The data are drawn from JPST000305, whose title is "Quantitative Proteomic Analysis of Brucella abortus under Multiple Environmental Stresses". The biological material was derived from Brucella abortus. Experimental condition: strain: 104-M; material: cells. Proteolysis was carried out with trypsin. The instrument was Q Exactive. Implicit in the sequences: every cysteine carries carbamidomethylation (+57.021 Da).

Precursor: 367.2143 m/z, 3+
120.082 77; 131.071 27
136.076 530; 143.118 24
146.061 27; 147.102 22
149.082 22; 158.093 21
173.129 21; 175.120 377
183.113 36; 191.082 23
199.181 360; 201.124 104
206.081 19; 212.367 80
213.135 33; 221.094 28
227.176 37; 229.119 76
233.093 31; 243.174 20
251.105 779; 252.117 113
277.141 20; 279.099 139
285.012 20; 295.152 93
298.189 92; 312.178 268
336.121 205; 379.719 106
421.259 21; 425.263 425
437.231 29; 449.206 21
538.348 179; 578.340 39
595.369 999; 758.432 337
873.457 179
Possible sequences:
1) LLDYGLIHR: high
Chemical formula: C51H82N14O13; Explained intensity: 90%; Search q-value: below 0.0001; Measured neutral mass: 1098.621 Da
Matched peaks: imm(Y) at 136.076, y1-NH3 at 158.093, y1 at 175.120, a2 at 199.181, int(LD-CO) at 201.124, y3²⁺ at 213.135, int(YG) at 221.094, b2 at 227.176, int(LD) at 229.119, int(DY-CO) at 251.105, int(DY) at 279.099, y2-NH3 at 295.152, y5²⁺ at 298.189, y2 at 312.178, int(DYG) at 336.121, y6²⁺ at 379.719, int(GLIH) at 421.259, y3 at 425.263, y7²⁺ at 437.231, int(LDYG) at 449.206, y4 at 538.348, y5-NH3 at 578.340, y5 at 595.369, y6 at 758.432, y7 at 873.457